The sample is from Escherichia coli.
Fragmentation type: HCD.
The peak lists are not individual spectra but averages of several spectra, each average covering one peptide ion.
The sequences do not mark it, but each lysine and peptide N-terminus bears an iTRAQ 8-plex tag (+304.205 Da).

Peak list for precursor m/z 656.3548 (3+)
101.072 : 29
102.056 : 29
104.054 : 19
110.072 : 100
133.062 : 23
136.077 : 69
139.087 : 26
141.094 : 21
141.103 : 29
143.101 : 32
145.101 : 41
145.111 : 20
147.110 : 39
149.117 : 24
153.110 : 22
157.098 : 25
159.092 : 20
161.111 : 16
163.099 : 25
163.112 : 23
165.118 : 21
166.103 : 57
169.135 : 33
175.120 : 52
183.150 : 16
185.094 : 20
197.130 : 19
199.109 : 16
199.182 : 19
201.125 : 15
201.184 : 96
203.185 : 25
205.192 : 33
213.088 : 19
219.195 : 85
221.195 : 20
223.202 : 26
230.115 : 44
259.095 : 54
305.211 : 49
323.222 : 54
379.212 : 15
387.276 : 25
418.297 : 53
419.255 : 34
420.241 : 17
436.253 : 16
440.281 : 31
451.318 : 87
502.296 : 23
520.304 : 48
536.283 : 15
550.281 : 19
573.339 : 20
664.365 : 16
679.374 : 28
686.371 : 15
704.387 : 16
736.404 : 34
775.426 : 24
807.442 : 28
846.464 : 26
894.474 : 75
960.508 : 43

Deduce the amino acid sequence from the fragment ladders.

The 3+ precursor at m/z 656.3548 corresponds to a neutral mass of 1966.043 Da.

y series from the C-terminal end, starting value H2O + H+ (19.018):
y1 175.120: +156.102 = R
y3 387.276: +212.156 = possibly L/I + V (order not shown)
y4 502.296: +115.020 = D
y5 573.339: +71.043 = A
y6 736.404: +163.065 = Y
y7 807.442: +71.038 = A
y8 894.474: +87.032 = S
From the last y ion up to MH+: 1072.58 = an unresolved gap

Starting from a proton (1.007), the b series reads from the N-terminus:
b1 419.255: +418.248 = N with the terminal +304.21
b2 520.304: +101.049 = T
b4 704.387: +184.083 = possibly P + S (order not shown)
b5 775.426: +71.039 = A
b6 846.464: +71.038 = A
b7 960.508: +114.044 = N

Joining the ladders at b 960.508 and y 894.474: 113.08 = L/I

Partial sequence: NT[184.083 Da]AANLSAYAD[212.156 Da]R. L stands for leucine or isoleucine, which have the same mass.

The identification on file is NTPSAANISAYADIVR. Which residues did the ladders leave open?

- PS: calculated 184.085, observed 184.083
- IV: calculated 212.152, observed 212.156
The peptide's calculated mass is 1966.043 Da.

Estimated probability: 99%
Fragment ions: {"y8": 894.474, "Y immonium": 136.077, "y1": 175.120, "cleaved tag": 305.211, "b2": 520.304, "int(SAA)": 230.115, "b7": 960.508, "b1": 419.255, "y6": 736.404, "y7": 807.442, "b6": 846.464, "y3": 387.276, "b5": 775.426, "y4": 502.296, "y5": 573.339, "b4": 704.387, "b4-H2O": 686.371}